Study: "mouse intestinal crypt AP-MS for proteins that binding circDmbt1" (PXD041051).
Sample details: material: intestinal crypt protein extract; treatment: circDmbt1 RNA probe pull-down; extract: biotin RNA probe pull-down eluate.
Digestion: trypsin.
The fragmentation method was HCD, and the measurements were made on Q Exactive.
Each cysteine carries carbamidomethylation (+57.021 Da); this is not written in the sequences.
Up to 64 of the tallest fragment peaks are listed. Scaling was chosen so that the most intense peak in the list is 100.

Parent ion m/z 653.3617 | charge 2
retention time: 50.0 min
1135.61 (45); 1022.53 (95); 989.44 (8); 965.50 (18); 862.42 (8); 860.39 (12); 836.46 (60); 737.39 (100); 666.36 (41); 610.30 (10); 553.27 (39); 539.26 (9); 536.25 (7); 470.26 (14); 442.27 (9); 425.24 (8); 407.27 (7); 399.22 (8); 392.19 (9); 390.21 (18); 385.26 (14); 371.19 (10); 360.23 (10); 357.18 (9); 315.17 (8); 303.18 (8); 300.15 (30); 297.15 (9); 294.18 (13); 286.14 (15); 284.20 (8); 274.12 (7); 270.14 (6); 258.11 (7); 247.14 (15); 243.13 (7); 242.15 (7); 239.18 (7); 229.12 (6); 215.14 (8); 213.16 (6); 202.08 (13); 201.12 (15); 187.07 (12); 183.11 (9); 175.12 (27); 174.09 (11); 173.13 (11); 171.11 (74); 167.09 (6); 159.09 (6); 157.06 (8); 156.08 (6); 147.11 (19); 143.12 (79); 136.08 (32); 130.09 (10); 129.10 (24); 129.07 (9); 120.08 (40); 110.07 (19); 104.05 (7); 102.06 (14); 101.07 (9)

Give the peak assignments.
- 101.07: GA-CO internal
- 102.06: imm(E)
- 129.07: GA internal
- 136.08: imm(Y)
- 143.12: a(2)
- 171.11: b(2)
- 175.12: y(1)
- 187.07: GE internal
- 201.12: EV-CO internal
- 213.16: VL internal
- 229.12: EV internal
- 284.20: b(3)
- 286.14: GEV internal
- 300.15: LGE internal
- 303.18: y(3)
- 357.18: GEVA internal
- 390.21: y(4)
- 399.22: VLGE internal
- 442.27: a(5)
- 470.26: b(5)
- 536.25: y(5)-NH3
- 553.27: y(5)
- 666.36: y(6)
- 737.39: y(7)
- 836.46: y(8)
- 965.50: y(9)
- 1022.53: y(10)
- 1135.61: y(11)

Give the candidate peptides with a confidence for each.
AVLGEVALYSGAR (secure)